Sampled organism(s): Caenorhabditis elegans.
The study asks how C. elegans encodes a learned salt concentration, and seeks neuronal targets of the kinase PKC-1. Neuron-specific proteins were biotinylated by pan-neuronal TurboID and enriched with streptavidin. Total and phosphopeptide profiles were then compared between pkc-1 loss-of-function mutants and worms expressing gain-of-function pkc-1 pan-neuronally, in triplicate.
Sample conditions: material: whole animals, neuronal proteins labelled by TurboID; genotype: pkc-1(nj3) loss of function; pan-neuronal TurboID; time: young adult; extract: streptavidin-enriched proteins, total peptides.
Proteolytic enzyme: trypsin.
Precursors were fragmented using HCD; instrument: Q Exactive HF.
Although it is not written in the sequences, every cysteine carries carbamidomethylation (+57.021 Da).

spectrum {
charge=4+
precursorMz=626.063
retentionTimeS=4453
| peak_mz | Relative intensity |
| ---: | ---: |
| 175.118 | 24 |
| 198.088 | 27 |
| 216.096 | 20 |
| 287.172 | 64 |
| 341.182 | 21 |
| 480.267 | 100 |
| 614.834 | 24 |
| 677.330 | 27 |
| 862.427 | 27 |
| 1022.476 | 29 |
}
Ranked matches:
1) ASGVASPSGTSFHSPGLVSASHPAHR: 0.60
2) something else: 0.40
Observed mass: 2500.223 Da
Fragment ions:
- y1, 175.118
- b3-H2O, 198.088
- b3, 216.096
- y4, 480.267
- y12++, 614.834
- y8, 862.427